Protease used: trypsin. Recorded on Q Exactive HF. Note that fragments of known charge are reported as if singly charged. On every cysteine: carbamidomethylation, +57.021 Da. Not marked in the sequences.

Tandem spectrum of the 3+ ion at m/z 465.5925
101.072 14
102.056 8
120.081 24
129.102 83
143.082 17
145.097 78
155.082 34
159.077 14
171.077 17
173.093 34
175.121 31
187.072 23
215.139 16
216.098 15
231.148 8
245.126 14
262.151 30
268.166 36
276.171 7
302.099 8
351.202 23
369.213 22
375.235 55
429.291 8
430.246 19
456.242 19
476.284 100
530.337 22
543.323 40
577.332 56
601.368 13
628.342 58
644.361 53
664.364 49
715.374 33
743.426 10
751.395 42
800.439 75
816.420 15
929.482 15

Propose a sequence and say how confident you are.
KFPGLTSSTTLSR
Confidence in the match: 99%

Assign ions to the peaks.
imm(F) (120.081); int. PG (155.082); y1 (175.121); int. LT (215.139); y2-NH3 (245.126); y2 (262.151); int. PGL (268.166); b2 (276.171); int. PGLT (369.213); y3 (375.235); b4 (430.246); y4 (476.284); y5 (577.332); y6 (664.364); y7 (751.395); b8-H2O (800.439)

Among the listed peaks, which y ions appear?
y1, y2, y3, y4, y5, y6 and y7.

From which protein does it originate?
Velvet-like protein 1 (vel1, I4E2I1), residues 198 to 210; it is shared, with other genes numbering 2.